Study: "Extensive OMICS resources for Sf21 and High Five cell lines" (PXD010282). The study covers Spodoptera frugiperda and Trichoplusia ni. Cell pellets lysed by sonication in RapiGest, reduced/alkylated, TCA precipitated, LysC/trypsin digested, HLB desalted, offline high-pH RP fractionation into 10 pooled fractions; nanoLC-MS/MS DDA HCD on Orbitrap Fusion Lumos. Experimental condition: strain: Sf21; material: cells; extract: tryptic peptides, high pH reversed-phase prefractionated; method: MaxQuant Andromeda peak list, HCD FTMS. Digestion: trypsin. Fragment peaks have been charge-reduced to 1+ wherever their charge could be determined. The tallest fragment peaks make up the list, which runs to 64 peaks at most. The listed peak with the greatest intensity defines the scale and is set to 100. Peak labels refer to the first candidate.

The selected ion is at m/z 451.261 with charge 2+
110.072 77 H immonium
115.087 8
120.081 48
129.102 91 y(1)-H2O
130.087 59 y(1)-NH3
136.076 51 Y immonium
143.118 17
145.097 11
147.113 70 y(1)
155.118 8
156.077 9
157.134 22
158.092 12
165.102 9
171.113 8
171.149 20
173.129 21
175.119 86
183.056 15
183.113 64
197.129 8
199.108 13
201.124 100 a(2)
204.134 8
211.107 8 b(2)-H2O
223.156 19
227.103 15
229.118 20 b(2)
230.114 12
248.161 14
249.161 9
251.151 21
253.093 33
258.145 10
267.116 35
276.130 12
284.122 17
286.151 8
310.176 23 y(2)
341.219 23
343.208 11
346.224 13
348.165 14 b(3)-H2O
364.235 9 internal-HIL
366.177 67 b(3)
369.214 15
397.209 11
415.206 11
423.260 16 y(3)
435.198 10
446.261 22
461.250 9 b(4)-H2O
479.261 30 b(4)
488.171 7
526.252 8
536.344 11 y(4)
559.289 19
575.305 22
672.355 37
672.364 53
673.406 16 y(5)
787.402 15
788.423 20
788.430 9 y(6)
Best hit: IDHILYK
Conf.: high, 99%
Chemical formula: C43H68N10O11; Calculated monoisotopic mass: 900.5069 Da; Matched intensity: 43%; Cleavages seen: 6 of 6; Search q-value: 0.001